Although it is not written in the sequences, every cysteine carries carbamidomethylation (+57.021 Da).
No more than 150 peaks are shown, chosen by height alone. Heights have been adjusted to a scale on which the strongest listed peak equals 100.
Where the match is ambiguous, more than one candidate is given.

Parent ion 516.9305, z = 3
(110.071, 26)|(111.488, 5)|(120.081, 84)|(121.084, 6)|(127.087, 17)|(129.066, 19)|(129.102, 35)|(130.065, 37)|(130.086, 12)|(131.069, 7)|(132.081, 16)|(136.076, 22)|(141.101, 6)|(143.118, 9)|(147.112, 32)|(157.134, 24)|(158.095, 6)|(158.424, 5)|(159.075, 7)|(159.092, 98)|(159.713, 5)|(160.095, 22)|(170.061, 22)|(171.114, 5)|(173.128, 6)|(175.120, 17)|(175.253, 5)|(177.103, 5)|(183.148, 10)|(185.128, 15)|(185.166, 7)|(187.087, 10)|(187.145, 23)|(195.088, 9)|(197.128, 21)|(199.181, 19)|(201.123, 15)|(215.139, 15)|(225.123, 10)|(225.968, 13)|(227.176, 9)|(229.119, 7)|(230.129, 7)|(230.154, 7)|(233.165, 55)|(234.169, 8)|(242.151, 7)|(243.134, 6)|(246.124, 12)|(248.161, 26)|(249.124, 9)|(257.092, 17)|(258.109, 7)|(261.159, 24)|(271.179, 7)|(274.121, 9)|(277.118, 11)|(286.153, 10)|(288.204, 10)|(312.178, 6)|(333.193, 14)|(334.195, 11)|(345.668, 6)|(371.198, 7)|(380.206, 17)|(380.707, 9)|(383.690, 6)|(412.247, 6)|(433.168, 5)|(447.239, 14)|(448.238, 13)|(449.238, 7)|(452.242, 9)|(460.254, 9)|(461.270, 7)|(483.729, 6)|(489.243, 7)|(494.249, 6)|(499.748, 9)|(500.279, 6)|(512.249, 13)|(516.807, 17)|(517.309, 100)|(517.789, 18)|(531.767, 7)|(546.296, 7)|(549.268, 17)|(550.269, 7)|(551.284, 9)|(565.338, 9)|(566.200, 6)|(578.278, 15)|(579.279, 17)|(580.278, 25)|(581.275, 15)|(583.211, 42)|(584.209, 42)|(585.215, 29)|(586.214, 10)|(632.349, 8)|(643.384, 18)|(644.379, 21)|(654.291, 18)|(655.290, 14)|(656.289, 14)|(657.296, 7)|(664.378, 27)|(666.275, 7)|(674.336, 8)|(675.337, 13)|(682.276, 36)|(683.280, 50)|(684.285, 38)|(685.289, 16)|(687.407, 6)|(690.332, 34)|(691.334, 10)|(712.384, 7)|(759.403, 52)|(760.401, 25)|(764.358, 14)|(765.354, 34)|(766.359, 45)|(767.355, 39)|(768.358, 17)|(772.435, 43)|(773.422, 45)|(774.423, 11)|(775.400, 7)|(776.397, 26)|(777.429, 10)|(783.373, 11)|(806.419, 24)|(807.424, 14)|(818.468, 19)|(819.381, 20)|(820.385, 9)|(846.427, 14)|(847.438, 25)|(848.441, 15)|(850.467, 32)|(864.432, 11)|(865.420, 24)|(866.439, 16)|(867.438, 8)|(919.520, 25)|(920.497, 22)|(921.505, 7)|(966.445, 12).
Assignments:
175.120: y1 +R
312.178: y2 +H
230.129: y3^2 +F
690.332: y6 +SGS
345.668: y6^2
819.381: y7 +E
966.445: y8 +F
483.729: y8^2
242.151: b2 +QI
371.198: b3 +E
158.095: y1-NH3
531.767: y9-NH3^2
225.123: b2-NH3
452.242: b4-H2O
565.338: b5-H2O
110.071: immonium H
120.081: immonium F
121.084: immonium F 13C
691.334: y6 13C
820.385: y7 13C
Sequence: QIEVLFESGSFHR
Posterior probability: 0.65
Close rivals: none found
Measured neutral mass: 1547.770 Da

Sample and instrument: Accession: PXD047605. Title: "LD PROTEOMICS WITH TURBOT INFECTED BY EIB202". Biological source: Scophthalmus maximus. Sample conditions: material: liver lipid droplets; time: 48 hours post-injection; treatment: PBS injection (control). The digest was prepared with trypsin. Peptides were fragmented with HCD and the spectra were recorded on Q Exactive HF.